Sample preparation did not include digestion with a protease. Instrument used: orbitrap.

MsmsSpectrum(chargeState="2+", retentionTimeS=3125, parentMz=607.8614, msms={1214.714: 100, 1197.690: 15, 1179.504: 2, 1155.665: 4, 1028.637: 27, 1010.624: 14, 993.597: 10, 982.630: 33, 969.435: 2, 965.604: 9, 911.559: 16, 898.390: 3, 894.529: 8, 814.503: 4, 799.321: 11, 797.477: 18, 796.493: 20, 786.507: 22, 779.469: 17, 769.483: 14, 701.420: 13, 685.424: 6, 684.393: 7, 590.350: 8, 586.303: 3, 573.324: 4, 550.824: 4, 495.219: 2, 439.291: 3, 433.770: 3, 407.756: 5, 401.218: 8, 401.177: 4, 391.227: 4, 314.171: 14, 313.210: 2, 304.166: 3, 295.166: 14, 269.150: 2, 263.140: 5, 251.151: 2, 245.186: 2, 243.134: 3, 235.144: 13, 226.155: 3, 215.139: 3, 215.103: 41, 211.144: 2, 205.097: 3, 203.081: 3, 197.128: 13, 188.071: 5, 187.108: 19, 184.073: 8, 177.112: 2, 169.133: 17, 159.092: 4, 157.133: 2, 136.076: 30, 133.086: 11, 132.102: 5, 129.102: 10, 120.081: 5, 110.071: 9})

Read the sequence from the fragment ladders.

Converting the precursor at m/z 607.8614 (2+) to neutral mass gives 1213.708 Da.

y series (read from the C-terminus; start 19.018, water plus a proton):
y1 205.097: +186.079 = W
y2 304.166: +99.069 = V
y3 401.218: +97.052 = P
Subtract the last y ion from the whole peptide (MH+): 813.50 = an unresolved gap

Reading the b ions from the N-terminus, with a proton (1.007) as the start:
b2 313.210: +312.203 = possibly R + R
b4 573.324: +260.114 = a gap that may be L/I + M(+15.99), or P + Y (this step gives no order)
b5 701.420: +128.096 = K
b6 814.503: +113.083 = L/I
b7 911.559: +97.056 = P
b8 1010.624: +99.065 = V
Whole peptide (MH+, less water) minus the last b ion: 186.08 = W

Partial sequence: (312.203 Da)(260.114 Da)KLPVW. Mass does not tell L from I, so L stands for either.

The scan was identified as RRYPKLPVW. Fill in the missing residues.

312.203 Da is RR, whose residues add up to 312.202.
260.114 Da is YP, whose residues add up to 260.116.
Peptide mass: 1213.708 Da (calculated).

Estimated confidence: very high, 99%
Fragment annotation: {"parent": 1214.714, "a8": 982.630, "imm Y": 136.076, "a6": 786.507, "b6-H2O": 796.493, "b6-NH3": 797.477, "b7": 911.559, "b8": 1010.624, "b5": 701.420, "b8-NH3": 993.597, "b7-NH3": 894.529, "y3": 401.218, "b5-NH3": 684.393, "b6²⁺": 407.756, "imm W": 159.092, "b4": 573.324, "b6": 814.503, "y2": 304.166, "y1": 205.097, "b2": 313.210}